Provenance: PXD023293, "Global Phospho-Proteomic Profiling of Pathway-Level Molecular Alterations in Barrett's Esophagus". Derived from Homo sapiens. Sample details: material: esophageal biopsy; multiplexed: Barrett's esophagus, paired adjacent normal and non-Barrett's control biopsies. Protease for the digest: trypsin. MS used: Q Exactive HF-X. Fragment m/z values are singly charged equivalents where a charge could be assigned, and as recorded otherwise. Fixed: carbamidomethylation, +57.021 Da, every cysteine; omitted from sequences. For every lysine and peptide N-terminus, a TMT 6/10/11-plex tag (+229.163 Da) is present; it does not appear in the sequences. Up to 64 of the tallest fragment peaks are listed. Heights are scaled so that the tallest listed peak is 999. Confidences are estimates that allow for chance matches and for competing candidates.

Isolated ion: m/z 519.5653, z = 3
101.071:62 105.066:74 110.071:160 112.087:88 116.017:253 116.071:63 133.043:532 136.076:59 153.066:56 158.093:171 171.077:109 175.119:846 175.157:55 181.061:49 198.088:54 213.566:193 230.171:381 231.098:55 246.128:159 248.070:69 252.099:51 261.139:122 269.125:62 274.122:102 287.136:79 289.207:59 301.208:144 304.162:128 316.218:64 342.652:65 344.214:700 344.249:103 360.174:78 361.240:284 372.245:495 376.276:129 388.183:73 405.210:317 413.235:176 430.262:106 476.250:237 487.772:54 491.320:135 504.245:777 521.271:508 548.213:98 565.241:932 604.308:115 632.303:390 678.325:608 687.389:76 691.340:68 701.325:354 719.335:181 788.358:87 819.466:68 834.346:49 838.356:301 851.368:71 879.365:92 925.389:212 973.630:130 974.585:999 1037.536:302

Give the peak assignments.
y(1) (175.119), y(2) (304.162), y(3) (405.210), y(4) (565.241), y(5) (678.325), y(6) (838.356), y(7) (925.389), b(1) (344.214), b(2) (504.245), b(3) (632.303), b(4) (719.335), b(5) (879.365), y(1)-NH3 (158.093), y(2)-NH3 (287.136), y(3)-NH3 (388.183), y(4)-NH3 (548.213), b(4)-H2O (701.325), a(1) (316.218), a(2) (476.250), a(3) (604.308), a(4) (691.340), a(5) (851.368), int TE (231.098), int CL-CO (246.128), int SC (248.070), int CL (274.122), immonium Q (101.071), immonium R-NH3 (112.087), immonium C(cam) (133.043), whole tag (230.171)

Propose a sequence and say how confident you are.
NCQSCLCTER [very strong]

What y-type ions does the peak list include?
y1, y2, y3, y4, y5, y6 and y7.

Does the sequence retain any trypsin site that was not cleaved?
The peptide contains none.

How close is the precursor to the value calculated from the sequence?
Expected m/z 519.5654; deviation -0.2 ppm.

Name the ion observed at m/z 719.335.
m/z 719.335 is identified as b(4), representing the first 4 residues (NCQS), charge 1+.